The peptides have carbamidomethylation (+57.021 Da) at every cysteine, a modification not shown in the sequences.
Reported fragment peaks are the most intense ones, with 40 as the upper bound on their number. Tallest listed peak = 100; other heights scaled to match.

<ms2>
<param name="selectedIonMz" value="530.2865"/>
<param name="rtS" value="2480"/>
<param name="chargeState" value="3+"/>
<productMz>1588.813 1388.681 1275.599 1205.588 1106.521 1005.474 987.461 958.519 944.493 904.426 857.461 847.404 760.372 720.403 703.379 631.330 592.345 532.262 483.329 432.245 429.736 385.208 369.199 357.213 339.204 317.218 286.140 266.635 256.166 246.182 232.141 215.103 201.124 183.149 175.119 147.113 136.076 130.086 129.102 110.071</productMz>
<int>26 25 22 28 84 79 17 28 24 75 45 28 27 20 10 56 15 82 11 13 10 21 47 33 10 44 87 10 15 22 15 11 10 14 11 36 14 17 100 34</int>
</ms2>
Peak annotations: 1106.52 [y(10)], 532.26 [y(4)], 1005.47 [y(9)], 904.43 [y(8)], 631.33 [y(5)], 369.20 [y(3)], 110.07 [Imm-H], 357.21 [internal GVVT], 847.40 [y(7)], 958.52 [b(10)], 1205.59 [y(11)], 760.37 [y(6)], 987.46 [y(9)-H2O], 256.17 [internal VGV], 232.14 [y(2)], 136.08 [Imm-Y], 483.33 [b(5)], 175.12 [y(1)], 201.12 [internal VT], 266.64 [y(4)^2]
Potential peptides:
1. KVGVVTTGSEVYHGR	99%
Chemical formula: C69H113N21O22; Monoisotopic mass: 1587.8369 Da; Error: +0.5 ppm; Cleavages seen: 11 of 14; Measured neutral mass: 1587.838 Da; Residues the ladder does not order: K1-V4

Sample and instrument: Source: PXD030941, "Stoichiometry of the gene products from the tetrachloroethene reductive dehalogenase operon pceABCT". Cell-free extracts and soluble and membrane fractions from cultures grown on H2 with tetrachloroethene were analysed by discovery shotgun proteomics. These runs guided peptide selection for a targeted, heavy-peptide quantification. The digesting enzyme was trypsin. Tandem mass spectra were obtained on Orbitrap Exploris 480.